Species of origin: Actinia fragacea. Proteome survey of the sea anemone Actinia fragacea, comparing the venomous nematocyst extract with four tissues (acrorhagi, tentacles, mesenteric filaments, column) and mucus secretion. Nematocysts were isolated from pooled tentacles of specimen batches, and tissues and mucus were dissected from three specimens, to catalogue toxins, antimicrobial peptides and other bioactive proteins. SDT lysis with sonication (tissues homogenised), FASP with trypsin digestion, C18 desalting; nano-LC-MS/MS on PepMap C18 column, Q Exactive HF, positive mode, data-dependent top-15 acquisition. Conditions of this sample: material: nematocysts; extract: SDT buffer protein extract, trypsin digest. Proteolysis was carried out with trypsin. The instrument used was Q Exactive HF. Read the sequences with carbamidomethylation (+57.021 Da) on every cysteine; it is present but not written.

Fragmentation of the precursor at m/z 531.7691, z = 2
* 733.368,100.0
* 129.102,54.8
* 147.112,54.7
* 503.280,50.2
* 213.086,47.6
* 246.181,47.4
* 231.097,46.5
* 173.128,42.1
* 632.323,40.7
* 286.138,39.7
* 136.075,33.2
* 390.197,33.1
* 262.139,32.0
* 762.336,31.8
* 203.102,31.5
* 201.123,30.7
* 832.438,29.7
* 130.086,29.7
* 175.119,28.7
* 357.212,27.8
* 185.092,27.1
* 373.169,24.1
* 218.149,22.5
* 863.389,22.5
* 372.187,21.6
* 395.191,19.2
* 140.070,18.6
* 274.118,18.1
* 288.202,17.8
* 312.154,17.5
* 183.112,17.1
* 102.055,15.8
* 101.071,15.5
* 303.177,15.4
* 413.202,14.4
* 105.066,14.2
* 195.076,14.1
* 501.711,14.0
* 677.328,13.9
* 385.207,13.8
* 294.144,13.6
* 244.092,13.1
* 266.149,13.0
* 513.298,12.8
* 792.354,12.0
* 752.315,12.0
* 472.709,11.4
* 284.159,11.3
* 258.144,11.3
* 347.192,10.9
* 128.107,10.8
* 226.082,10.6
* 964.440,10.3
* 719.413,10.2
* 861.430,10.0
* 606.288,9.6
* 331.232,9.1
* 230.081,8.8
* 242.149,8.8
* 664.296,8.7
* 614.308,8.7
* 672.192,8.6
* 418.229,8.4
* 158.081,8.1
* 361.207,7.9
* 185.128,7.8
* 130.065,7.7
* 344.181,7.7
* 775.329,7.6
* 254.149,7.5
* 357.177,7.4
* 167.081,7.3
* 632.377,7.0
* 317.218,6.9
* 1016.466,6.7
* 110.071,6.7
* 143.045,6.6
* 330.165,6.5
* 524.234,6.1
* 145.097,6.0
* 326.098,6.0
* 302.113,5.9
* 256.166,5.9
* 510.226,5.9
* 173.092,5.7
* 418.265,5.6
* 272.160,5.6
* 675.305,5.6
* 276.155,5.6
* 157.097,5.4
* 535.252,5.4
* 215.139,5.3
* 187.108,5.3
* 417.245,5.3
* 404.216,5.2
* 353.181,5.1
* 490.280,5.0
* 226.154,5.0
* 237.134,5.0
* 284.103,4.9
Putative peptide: ETVTEIQDK (confidence 99%)
Mods: none
Molecular formula: C44H75N11O19
Calculated monoisotopic mass: 1061.5241 Da
Precursor mass error: -0.4 ppm
Cleavages seen: 7 of 8
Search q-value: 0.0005
Source protein: Glycogen [starch] synthase (LOC116286757, A0A6P8H1C4)
Neutral mass: 1061.524 Da
Fragment annotation:
y1: 147.112
y2: 262.139
y3: 390.197
y4: 503.280
y5: 632.323
y6: 733.368
y7: 832.438
b2: 231.097
b3: 330.165
y1-18: 129.102
y1-17: 130.086
y3-18: 372.187
y3-17: 373.169
y5-18: 614.308
b2-18: 213.086
b3-18: 312.154
b4-18: 413.202
a1: 102.055
a2: 203.102
int(TEI): 344.181
int(IQD): 357.177
imm Q: 101.071
Looks chimeric with: VTAQEMADAK/2 at m/z 532.26, with b2 201.123, y2 218.149, b3 272.160, y5 535.252, y6 664.296, y7 792.354, y8 863.389, y9 964.440